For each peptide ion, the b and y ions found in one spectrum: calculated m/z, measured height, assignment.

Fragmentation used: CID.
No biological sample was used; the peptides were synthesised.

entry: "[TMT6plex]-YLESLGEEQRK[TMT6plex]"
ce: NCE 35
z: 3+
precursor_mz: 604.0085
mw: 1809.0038
peaks:
  188.642: 1  # y1²⁺
  266.692: 2  # y2²⁺
  330.721: 100  # y3²⁺
  376.276: 35  # y1
  393.234: 15  # b1
  395.243: 57  # y4²⁺
  459.764: 4  # y5²⁺
  488.275: 8  # y6²⁺
  506.318: 10  # b2
  532.377: 2  # y2
  544.817: 10  # y7²⁺
  588.333: 54  # y8²⁺
  635.360: 36  # b3
  652.854: 21  # y9²⁺
  660.435: 4  # y3
  709.396: 55  # y10²⁺
  717.875: 20  # b10²⁺
  722.392: 20  # b4
  789.478: 2  # y4
  835.476: 17  # b5
  892.498: 13  # b6
  918.521: 1  # y5
  975.542: 3  # y6
  1021.540: 27  # b7
  1150.583: 31  # b8
  1175.658: 2  # y8
  1278.641: 1  # b9

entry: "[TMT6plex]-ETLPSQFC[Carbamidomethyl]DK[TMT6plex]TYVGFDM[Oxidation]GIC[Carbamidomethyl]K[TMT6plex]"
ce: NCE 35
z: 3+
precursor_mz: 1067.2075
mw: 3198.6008
peaks:
  359.213: 12  # b1
  376.276: 16  # y1
  460.260: 23  # b2
  536.306: 23  # y2
  558.275: 3  # y7²⁺
  573.345: 45  # b3
  586.786: 5  # y8²⁺
  636.320: 2  # y9²⁺
  649.390: 4  # y3
  670.397: 4  # b4
  706.412: 16  # y4
  717.852: 2  # y10²⁺
  757.429: 7  # b5
  768.375: 2  # y11²⁺
  832.940: 24  # b10²⁺
  853.447: 39  # y5
  883.463: 31  # b11²⁺
  885.488: 11  # b6
  947.004: 85  # y12²⁺
  964.995: 41  # b12²⁺
  968.474: 12  # y6
  1004.518: 9  # y13²⁺
  1014.529: 63  # b13²⁺
  1032.556: 7  # b7
  1043.040: 9  # b14²⁺
  1084.533: 2  # y14²⁺
  1115.543: 6  # y7
  1116.574: 33  # b15²⁺
  1158.067: 9  # y15²⁺
  1172.564: 35  # y8
  1174.088: 100  # b16²⁺
  1192.587: 5  # b8
  1222.097: 3  # y16²⁺
  1247.605: 8  # b17²⁺
  1265.613: 4  # y17²⁺
  1271.633: 12  # y9
  1276.116: 3  # b18²⁺
  1307.614: 76  # b9
  1314.139: 71  # y18²⁺
  1332.658: 12  # b19²⁺
  1370.681: 18  # y19²⁺
  1412.673: 10  # b20²⁺
  1421.205: 8  # y20²⁺
  1434.696: 7  # y10
  1535.744: 4  # y11
  1664.872: 1  # b10
  1765.919: 1  # b11
  1893.001: 1  # y12

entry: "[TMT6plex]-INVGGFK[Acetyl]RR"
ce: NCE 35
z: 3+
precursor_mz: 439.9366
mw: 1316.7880
peaks:
  175.119: 14  # y1
  251.166: 5  # y3²⁺
  331.220: 6  # y2
  343.254: 11  # b1
  353.211: 4  # y5²⁺
  381.722: 6  # y6²⁺
  431.256: 4  # y7²⁺
  457.297: 100  # b2
  488.278: 20  # y8²⁺
  501.326: 1  # y3
  556.366: 14  # b3
  572.345: 28  # b8²⁺
  613.387: 10  # b4
  670.409: 27  # b5
  705.415: 4  # y5
  762.437: 2  # y6
  817.477: 4  # b6
  861.505: 2  # y7
  987.582: 3  # b7